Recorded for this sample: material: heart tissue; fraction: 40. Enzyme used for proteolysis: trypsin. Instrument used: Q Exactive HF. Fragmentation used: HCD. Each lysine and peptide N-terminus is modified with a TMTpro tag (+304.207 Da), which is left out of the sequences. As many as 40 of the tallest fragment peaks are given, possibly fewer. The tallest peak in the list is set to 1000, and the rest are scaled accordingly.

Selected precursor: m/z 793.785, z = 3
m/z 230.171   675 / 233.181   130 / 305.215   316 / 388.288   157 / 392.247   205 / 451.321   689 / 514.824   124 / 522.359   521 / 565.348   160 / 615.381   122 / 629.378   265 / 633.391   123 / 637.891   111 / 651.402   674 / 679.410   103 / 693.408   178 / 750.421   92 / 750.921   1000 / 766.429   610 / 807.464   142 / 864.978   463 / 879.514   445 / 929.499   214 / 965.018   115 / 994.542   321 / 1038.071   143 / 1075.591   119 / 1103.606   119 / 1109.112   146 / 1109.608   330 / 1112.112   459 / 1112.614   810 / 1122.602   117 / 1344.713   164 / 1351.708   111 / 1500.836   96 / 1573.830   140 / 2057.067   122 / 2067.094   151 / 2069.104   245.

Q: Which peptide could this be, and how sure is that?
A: SGKFTQQDIDEAK
Match probability: 99%

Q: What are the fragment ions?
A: 750.921 b8++ | 451.321 y1 | 651.402 y3 | 766.429 y4 | 522.359 y2 | 864.978 b10++ | 879.514 y5 | 994.542 y6 | 305.215 cleaved tag | 629.378 b6++ | 929.499 b11++ | 392.247 b1 | 693.408 b7++ | 565.348 b5++ | 807.464 b9++ | 514.824 b4++ | 633.391 y3-H2O | 1122.602 y7 | 965.018 b12++ | 1351.708 y9 | 1500.836 b8